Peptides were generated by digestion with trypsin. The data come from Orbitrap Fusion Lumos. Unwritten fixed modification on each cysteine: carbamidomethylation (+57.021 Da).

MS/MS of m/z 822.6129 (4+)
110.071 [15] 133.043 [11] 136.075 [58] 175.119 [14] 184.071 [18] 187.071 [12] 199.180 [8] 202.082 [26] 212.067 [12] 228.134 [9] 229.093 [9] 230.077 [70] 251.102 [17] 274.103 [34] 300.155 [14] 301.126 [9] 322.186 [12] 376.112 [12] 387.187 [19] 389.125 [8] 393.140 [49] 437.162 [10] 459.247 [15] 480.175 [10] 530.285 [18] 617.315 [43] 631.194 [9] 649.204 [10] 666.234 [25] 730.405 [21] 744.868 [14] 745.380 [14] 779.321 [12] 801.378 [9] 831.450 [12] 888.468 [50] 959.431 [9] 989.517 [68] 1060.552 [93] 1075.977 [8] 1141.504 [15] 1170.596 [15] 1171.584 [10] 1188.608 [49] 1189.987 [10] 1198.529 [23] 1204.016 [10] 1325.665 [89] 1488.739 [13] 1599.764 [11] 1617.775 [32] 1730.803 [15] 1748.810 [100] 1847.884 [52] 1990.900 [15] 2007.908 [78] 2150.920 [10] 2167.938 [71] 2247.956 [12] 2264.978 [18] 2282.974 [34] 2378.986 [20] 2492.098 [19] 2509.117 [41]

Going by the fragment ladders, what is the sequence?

The precursor is at m/z 822.6129, its charge is 4+, and its neutral mass is 3286.422 Da.

y series, reading in from the C-terminus, initial value water plus a proton (19.018):
y1 175.119: +156.101 = R
y2 322.186: +147.067 = F
y3 459.247: +137.061 = H
y4 530.285: +71.038 = A
y5 617.315: +87.030 = S
y6 730.405: +113.090 = L/I
y7 831.450: +101.045 = T
y8 888.468: +57.018 = G
y9 989.517: +101.049 = T
y10 1060.552: +71.035 = A
y11 1188.608: +128.056 = Q
y12 1325.665: +137.057 = H
y13 1488.739: +163.074 = Y
y14 1617.775: +129.036 = E
y15 1748.810: +131.035 = M
y16 1847.884: +99.074 = V
y17 2007.908: +160.024 = C(+57.02)
y18 2167.938: +160.030 = C(+57.02)
y(n) 2509.117: +341.179 = residues not identified by this step
End of the y ladder to MH+: 778.31 = residues not identified by this step

Here is the b series, read from the N-terminus and starting from a proton (1.007):
b2 230.077: +229.070 = maybe D + N; order not shown
b3 393.140: +163.063 = Y
b4 480.175: +87.035 = S
b6 666.234: +186.059 = maybe A + D, or E + G; order not shown
b7 779.321: +113.087 = L/I

What the steps support is <229.070>YS<186.059>L<341.179>CCVMEYHQATGTLSAHFR; they leave the rest open. Any L could be I.

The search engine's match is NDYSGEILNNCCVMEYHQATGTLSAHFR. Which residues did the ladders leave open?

- ND: calculated 229.070, observed 229.070
- GE: calculated 186.064, observed 186.059
- LNN: calculated 341.170, observed 341.179
Peptide mass: 3286.423 Da (calculated).

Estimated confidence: 99%
What each peak is: imm(H) 110.07; imm(C(cam)) 133.04; imm(Y) 136.08; y1 175.12; internal-GE 187.07; a2 202.08; b2-H2O 212.07; internal-LN 228.13; internal-NN 229.09; b2 230.08; internal-YS 251.10; internal-SGE 274.10; y5-H2O²⁺ 300.16; y2 322.19; b3-NH3 376.11; internal-SGEI 387.19; internal-NNC 389.13; b3 393.14; y3 459.25; b4 480.18; y4 530.29; y5 617.32; b6-NH3 649.20; b6 666.23; y6 730.41; y13²⁺ 744.87; b7 779.32; y7 831.45; y8 888.47; y9 989.52; y10 1060.55; y18-NH3²⁺ 1075.98; y19²⁺ 1141.50; y11-H2O 1170.60; y11-NH3 1171.58; y11 1188.61; y20-NH3²⁺ 1189.99; y20²⁺ 1198.53; y12 1325.67; y13 1488.74; y14-H2O 1599.76; y14 1617.78; y15-H2O 1730.80; y15 1748.81; y16 1847.88; y17-NH3 1990.90; y17 2007.91; y18-NH3 2150.92; y18 2167.94; y19-NH3 2264.98; y20-NH3 2378.99; y21-NH3 2492.10; y21 2509.12